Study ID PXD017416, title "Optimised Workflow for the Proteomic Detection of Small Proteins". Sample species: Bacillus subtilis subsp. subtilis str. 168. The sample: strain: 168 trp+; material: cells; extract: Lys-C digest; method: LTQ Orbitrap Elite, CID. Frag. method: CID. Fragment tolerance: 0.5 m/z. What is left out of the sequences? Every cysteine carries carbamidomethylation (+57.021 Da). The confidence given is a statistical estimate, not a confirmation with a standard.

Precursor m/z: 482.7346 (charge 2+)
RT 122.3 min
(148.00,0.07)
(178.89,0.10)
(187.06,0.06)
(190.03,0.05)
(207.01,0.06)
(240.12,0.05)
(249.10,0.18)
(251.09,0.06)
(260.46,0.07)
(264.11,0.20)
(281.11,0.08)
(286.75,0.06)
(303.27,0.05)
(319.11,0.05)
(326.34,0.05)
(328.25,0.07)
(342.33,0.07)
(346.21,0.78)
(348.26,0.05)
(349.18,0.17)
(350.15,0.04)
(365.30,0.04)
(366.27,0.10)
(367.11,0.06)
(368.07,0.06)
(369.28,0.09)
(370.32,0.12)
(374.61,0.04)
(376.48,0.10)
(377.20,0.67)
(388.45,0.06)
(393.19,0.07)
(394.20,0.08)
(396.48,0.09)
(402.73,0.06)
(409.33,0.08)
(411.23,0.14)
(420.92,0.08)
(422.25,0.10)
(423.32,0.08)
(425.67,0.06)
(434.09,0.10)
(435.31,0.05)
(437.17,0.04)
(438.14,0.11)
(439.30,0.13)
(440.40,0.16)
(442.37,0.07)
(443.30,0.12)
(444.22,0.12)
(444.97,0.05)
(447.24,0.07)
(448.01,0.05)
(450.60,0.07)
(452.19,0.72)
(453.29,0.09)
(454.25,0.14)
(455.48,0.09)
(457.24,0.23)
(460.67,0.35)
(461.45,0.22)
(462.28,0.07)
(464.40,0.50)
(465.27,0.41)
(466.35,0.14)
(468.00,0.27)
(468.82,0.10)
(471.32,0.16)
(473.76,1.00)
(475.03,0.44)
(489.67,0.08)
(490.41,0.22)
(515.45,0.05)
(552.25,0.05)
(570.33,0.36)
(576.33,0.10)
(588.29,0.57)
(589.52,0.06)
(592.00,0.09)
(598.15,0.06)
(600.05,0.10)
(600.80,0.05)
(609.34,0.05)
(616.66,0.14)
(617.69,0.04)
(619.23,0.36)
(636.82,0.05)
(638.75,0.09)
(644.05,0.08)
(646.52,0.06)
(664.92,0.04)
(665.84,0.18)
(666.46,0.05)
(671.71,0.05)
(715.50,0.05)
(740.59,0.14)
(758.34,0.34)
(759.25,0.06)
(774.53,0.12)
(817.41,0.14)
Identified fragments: p-H2O++ (473.76), y3 (346.21), b3 (377.20), y5 (588.29), y4 (475.03), b5 (619.23), y7 (758.34), y4-H2O (457.24), b4 (490.41), b2 (264.11), y2 (249.10), a3 (349.18), b7 (817.41), y3-H2O (328.25), y1 (148.00), y7 M+1 (759.25), b1 (207.01)
Possible identities: {"(+43.01)-YGLIEPTE": 0.90}
Modified residues: carbamylation on the N-terminus
Elemental formula: C43H65N9O16
Theoretical neutral mass: 963.4549 Da
Backbone bonds with an ion: 7 of 7
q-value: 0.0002
Source protein: Ribosome hibernation promotion factor (yvyD, P28368)
Residues: 182-189
Neutral mass: 963.455 Da